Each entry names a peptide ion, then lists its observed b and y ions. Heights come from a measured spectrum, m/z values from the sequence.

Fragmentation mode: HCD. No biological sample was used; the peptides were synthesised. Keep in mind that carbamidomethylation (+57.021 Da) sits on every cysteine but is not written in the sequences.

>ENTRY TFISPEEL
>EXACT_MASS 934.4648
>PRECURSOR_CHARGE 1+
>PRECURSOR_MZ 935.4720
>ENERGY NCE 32
|| m/z || intensità || assegnazione ||
|| 132.102 || 70 || y1 ||
|| 249.123 || 440 || b2 ||
|| 261.145 || 90 || y2 ||
|| 362.207 || 130 || b3 ||
|| 390.187 || 50 || y3 ||
|| 449.239 || 100 || b4 ||
|| 487.240 || 999 || y4 ||
|| 574.272 || 280 || y5 ||
|| 804.377 || 30 || b7 ||
//

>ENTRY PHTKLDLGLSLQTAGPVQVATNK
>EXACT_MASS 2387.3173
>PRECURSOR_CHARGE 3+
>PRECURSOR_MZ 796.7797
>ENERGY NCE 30
|| m/z || intensità || assegnazione ||
|| 147.113 || 72 || y1 ||
|| 235.119 || 304 || b2 ||
|| 261.156 || 87 || y2 ||
|| 336.167 || 29 || b3 ||
|| 362.203 || 159 || y3 ||
|| 428.748 || 116 || y8++ ||
|| 431.743 || 29 || b8++ ||
|| 433.241 || 275 || y4 ||
|| 457.259 || 72 || y9++ ||
|| 464.262 || 29 || b4 ||
|| 488.285 || 58 || b9++ ||
|| 531.801 || 188 || b10++ ||
|| 532.309 || 304 || y5 ||
|| 543.301 || 29 || y11++ ||
|| 577.346 || 43 || b5 ||
|| 588.343 || 101 || b11++ ||
|| 607.330 || 29 || y12++ ||
|| 652.372 || 217 || b12++ ||
|| 660.367 || 174 || y6 ||
|| 692.373 || 72 || b6 ||
|| 702.896 || 130 || b13++ ||
|| 707.388 || 43 || y14++ ||
|| 738.414 || 58 || b14++ ||
|| 759.436 || 43 || y7 ||
|| 766.925 || 116 || b15++ ||
|| 805.457 || 72 || b7 ||
|| 856.489 || 492 || y8 ||
|| 862.478 || 101 || b8 ||
|| 864.986 || 29 || b17++ ||
|| 913.510 || 999 || y9 ||
|| 929.015 || 43 || b18++ ||
|| 975.562 || 174 || b9 ||
|| 978.549 || 43 || b19++ ||
|| 984.547 || 565 || y10 ||
|| 1062.594 || 159 || b10 ||
|| 1085.595 || 622 || y11 ||
|| 1175.678 || 174 || b11 ||
|| 1213.654 || 217 || y12 ||
|| 1303.737 || 72 || b12 ||
|| 1413.770 || 43 || y14 ||
|| 1532.843 || 58 || b15 ||
//

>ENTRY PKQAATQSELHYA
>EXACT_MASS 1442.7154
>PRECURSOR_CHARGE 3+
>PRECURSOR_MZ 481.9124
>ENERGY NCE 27
|| m/z || intensità || assegnazione ||
|| 226.155 || 153 || b2 ||
|| 248.648 || 82 || b5++ ||
|| 253.118 || 296 || y2 ||
|| 299.171 || 122 || b6++ ||
|| 316.656 || 20 || y5++ ||
|| 360.172 || 92 || y6++ ||
|| 363.201 || 224 || b7++ ||
|| 390.177 || 306 || y3 ||
|| 406.717 || 20 || b8++ ||
|| 424.201 || 51 || y7++ ||
|| 425.251 || 112 || b4 ||
|| 471.238 || 61 || b9++ ||
|| 474.725 || 102 || y8++ ||
|| 496.288 || 255 || b5 ||
|| 503.261 || 285 || y4 ||
|| 527.780 || 31 || b10++ ||
|| 596.309 || 214 || b11++ ||
|| 597.336 || 214 || b6 ||
|| 632.304 || 235 || y5 ||
|| 673.839 || 71 || y12++ ||
|| 719.336 || 999 || y6 ||
|| 725.394 || 61 || b7 ||
|| 847.394 || 163 || y7 ||
|| 948.442 || 61 || y8 ||
|| 1054.553 || 31 || b10 ||
//

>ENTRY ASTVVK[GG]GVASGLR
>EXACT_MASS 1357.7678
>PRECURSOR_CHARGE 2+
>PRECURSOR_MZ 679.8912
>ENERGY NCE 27
|| m/z || intensità || assegnazione ||
|| 175.119 || 50 || y1 ||
|| 260.124 || 60 || b3 ||
|| 288.203 || 10 || y2 ||
|| 345.224 || 70 || y3 ||
|| 359.193 || 230 || b4 ||
|| 432.257 || 150 || y4 ||
|| 451.264 || 110 || y8++ ||
|| 458.261 || 120 || b5 ||
|| 500.799 || 260 || y9++ ||
|| 503.294 || 260 || y5 ||
|| 550.333 || 140 || y10++ ||
|| 600.857 || 130 || y11++ ||
|| 602.362 || 100 || y6 ||
|| 644.373 || 50 || y12++ ||
|| 659.383 || 999 || y7 ||
|| 700.399 || 230 || b6 ||
|| 757.420 || 30 || b7 ||
|| 856.489 || 60 || b8 ||
|| 901.521 || 719 || y8 ||
|| 927.526 || 40 || b9 ||
|| 1000.590 || 500 || y9 ||
|| 1099.658 || 90 || y10 ||
|| 1184.663 || 20 || b12 ||
|| 1200.706 || 30 || y11 ||
//

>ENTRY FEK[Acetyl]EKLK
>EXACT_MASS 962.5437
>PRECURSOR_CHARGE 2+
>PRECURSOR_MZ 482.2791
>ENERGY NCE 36
|| m/z || intensità || assegnazione ||
|| 147.113 || 490 || y1 ||
|| 260.197 || 290 || y2 ||
|| 277.118 || 260 || b2 ||
|| 344.224 || 130 || y5++ ||
|| 388.292 || 320 || y3 ||
|| 408.745 || 80 || y6++ ||
|| 447.224 || 300 || b3 ||
|| 517.334 || 320 || y4 ||
|| 576.266 || 90 || b4 ||
|| 687.440 || 999 || y5 ||
|| 704.361 || 20 || b5 ||
|| 816.483 || 609 || y6 ||
//

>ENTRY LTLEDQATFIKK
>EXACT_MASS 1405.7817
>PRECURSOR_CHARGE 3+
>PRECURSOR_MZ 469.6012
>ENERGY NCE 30
|| m/z || intensità || assegnazione ||
|| 147.113 || 280 || y1 ||
|| 215.139 || 999 || b2 ||
|| 275.208 || 260 || y2 ||
|| 388.292 || 90 || y3 ||
|| 457.266 || 40 || b4 ||
|| 475.769 || 110 || y8++ ||
|| 535.360 || 140 || y4 ||
|| 540.290 || 180 || y9++ ||
|| 596.832 || 519 || y10++ ||
|| 636.408 || 230 || y5 ||
|| 707.445 || 180 || y6 ||
|| 835.504 || 100 || y7 ||
|| 950.531 || 350 || y8 ||
|| 1079.573 || 270 || y9 ||
//

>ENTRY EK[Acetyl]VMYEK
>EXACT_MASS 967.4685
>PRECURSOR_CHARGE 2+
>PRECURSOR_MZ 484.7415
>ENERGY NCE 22
|| m/z || intensità || assegnazione ||
|| 147.113 || 140 || y1 ||
|| 276.155 || 190 || y2 ||
|| 300.155 || 140 || b2 ||
|| 335.167 || 10 || y5++ ||
|| 399.224 || 50 || b3 ||
|| 420.220 || 50 || y6++ ||
|| 439.219 || 579 || y3 ||
|| 530.264 || 20 || b4 ||
|| 570.259 || 999 || y4 ||
|| 669.328 || 869 || y5 ||
|| 693.328 || 10 || b5 ||
|| 822.370 || 20 || b6 ||
|| 839.433 || 20 || y6 ||
//

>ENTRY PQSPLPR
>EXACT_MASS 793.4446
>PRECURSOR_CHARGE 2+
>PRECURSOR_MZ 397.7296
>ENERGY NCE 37
|| m/z || intensità || assegnazione ||
|| 175.119 || 260 || y1 ||
|| 226.119 || 440 || b2 ||
|| 241.658 || 80 || y4++ ||
|| 272.172 || 460 || y2 ||
|| 313.151 || 110 || b3 ||
|| 385.256 || 80 || y3 ||
|| 482.309 || 669 || y4 ||
|| 569.341 || 999 || y5 ||
|| 697.399 || 559 || y6 ||
//

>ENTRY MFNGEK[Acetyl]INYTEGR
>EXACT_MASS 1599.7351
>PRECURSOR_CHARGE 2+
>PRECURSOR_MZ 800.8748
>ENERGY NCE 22
|| m/z || intensità || assegnazione ||
|| 175.119 || 60 || y1 ||
|| 232.140 || 300 || y2 ||
|| 279.116 || 140 || b2 ||
|| 361.183 || 90 || y3 ||
|| 393.159 || 210 || b3 ||
|| 462.231 || 460 || y4 ||
|| 579.223 || 140 || b5 ||
|| 625.294 || 280 || y5 ||
|| 661.820 || 999 || y11++ ||
|| 735.355 || 300 || y12++ ||
|| 739.337 || 989 || y6 ||
|| 749.329 || 260 || b6 ||
|| 852.421 || 559 || y7 ||
|| 862.413 || 390 || b7 ||
|| 1022.527 || 519 || y8 ||
|| 1151.569 || 100 || y9 ||
|| 1208.591 || 500 || y10 ||
|| 1322.634 || 290 || y11 ||
//

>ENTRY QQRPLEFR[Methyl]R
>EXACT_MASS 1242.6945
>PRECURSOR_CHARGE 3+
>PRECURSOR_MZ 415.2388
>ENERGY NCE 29
|| m/z || intensità || assegnazione ||
|| 175.119 || 250 || y1 ||
|| 207.116 || 10 || b3++ ||
|| 246.656 || 999 || y3++ ||
|| 311.177 || 30 || y4++ ||
|| 367.719 || 60 || y5++ ||
|| 413.226 || 60 || b3 ||
|| 416.245 || 549 || y6++ ||
|| 492.304 || 40 || y3 ||
|| 494.296 || 10 || y7++ ||
|| 535.299 || 100 || b8++ ||
|| 558.325 || 20 || y8++ ||
|| 621.347 || 10 || y4 ||
|| 752.405 || 290 || b6 ||
|| 899.473 || 20 || b7 ||
//